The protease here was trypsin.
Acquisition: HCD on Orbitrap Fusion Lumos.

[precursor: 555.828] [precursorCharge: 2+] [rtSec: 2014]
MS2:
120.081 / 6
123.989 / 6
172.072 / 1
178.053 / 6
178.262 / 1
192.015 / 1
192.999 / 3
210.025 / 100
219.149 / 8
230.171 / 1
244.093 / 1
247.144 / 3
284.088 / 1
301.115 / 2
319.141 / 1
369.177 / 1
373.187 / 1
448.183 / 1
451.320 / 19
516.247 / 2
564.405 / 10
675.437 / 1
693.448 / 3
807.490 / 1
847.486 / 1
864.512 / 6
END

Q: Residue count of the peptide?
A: 7 residues.

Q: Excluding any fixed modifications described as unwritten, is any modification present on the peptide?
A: Yes, report a TMTpro tag on K7.

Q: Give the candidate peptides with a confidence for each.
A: VFGNEIK(tmtpro) [99%]

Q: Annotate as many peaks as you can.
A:
y1: 451.320
y2: 564.405
a2: 219.149
Imm-F: 120.081
y5: 864.512
y3: 693.448
b2: 247.144
int(GNE): 301.115
int(FGNE): 448.183
int(FGN): 319.141
y3-H2O: 675.437
y5-NH3: 847.486
y4: 807.490